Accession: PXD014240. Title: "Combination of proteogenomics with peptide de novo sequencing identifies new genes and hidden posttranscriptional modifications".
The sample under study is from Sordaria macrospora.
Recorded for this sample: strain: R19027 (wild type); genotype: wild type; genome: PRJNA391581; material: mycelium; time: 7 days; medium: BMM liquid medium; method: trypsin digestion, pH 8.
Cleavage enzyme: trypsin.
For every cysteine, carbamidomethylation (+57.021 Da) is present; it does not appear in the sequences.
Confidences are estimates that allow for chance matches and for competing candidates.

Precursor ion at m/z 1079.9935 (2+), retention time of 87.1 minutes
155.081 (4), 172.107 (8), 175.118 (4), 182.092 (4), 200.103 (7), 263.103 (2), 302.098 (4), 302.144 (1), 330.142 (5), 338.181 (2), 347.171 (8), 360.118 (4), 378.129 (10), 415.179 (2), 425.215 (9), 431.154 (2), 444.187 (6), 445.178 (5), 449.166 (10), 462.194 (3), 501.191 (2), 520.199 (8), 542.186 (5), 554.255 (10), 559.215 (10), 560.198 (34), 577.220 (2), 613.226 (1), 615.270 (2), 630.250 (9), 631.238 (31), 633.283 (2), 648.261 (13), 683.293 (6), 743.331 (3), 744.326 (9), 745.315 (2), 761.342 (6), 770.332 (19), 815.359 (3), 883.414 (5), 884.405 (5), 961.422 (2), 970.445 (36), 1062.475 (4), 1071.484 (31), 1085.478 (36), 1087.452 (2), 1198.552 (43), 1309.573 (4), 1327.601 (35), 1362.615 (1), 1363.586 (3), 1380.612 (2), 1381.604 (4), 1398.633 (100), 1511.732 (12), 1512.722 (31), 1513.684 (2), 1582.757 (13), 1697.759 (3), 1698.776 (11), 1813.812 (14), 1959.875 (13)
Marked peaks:
a2: 172.107
y1: 175.118
b2-H2O: 182.092
b2: 200.103
internal-FD: 263.103
internal-DDA: 302.098
b3-NH3: 330.142
y2: 338.181
b3: 347.171
internal-FDD: 378.129
internal-DDAI: 415.179
y3: 425.215
b4-H2O: 444.187
internal-AFDD: 449.166
b4: 462.194
y4: 554.255
b5-H2O: 559.215
b5-NH3: 560.198
b5: 577.220
b6-H2O: 630.250
b6-NH3: 631.238
b6: 648.261
y5: 683.293
b7-H2O: 743.331
b7-NH3: 744.326
b7: 761.342
y6: 770.332
b8-NH3: 815.359
y7: 883.414
b9: 961.422
y8: 970.445
prec-NH3²⁺: 1071.484
y9: 1085.478
y10: 1198.552
y11-H2O: 1309.573
y11: 1327.601
y12-H2O: 1380.612
y12-NH3: 1381.604
y12: 1398.633
y13: 1511.732
y14: 1582.757
y17: 1959.875
Putative peptide: QAFDDAIAELDSLSEESYR
Match probability: 99%
Molecular formula: C92H139N23O37 | Calculated monoisotopic mass: 2157.9702 Da | Matched intensity: 83% | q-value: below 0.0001 | Order not fixed by the main ion series: Q1-A2